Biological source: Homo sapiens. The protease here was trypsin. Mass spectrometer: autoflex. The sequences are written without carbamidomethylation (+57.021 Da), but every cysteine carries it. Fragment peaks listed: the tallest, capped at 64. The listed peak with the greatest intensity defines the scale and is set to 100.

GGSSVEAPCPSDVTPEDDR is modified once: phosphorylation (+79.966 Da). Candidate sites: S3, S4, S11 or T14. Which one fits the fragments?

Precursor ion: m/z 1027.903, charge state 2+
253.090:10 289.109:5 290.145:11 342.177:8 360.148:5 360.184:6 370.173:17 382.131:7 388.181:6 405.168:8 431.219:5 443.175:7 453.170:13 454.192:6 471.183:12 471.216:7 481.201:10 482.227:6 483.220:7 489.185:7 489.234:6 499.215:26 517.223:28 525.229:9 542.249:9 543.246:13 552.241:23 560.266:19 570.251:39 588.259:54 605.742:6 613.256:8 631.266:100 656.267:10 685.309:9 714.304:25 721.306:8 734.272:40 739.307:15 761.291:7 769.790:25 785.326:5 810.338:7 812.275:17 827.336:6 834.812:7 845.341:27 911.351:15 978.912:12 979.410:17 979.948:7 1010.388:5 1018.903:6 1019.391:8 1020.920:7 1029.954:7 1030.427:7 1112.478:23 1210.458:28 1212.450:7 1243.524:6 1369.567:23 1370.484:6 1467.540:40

For y6 at 812.275, y7 at 911.351 and b13 at 1243.524, T14 gives a match and placement on S11 gives none. The site that agrees with b7 at 588.259, y12 2+ at 734.272 and y12 at 1467.540 is T14 and not S4. b7 at 588.259, y12 2+ at 734.272 and y12 at 1467.540 will fit T14 but will not fit S3. Localized to T14: GGSSVEAPCPSDVT[+79.9663]PEDDR.

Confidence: 99%
Identified fragments:
m/z 289.109: b4
m/z 290.145: y2
m/z 360.184: a5
m/z 370.173: b5-H2O
m/z 388.181: b5
m/z 405.168: y3
m/z 499.215: b6-H2O
m/z 517.223: b6
m/z 560.266: a7
m/z 570.251: b7-H2O
m/z 588.259: b7
m/z 613.256: y5-H2O
m/z 631.266: y5
m/z 656.267: PCPSDV internal
m/z 685.309: b8
m/z 714.304: y6-H3PO4
m/z 734.272: y12 2+
m/z 769.790: y13 2+
m/z 785.326: y14-H3PO4 2+
m/z 812.275: y6
m/z 827.336: b9-H2O
m/z 845.341: b9
m/z 911.351: y7
m/z 978.912: p-H3PO4 2+
m/z 979.410: p-H3PO4 2+ isotope
m/z 1018.903: p-H2O 2+
m/z 1019.391: p-NH3 2+
m/z 1112.478: y10-H3PO4
m/z 1210.458: y10
m/z 1243.524: b13
m/z 1369.567: y12-H3PO4
m/z 1370.484: y11
m/z 1467.540: y12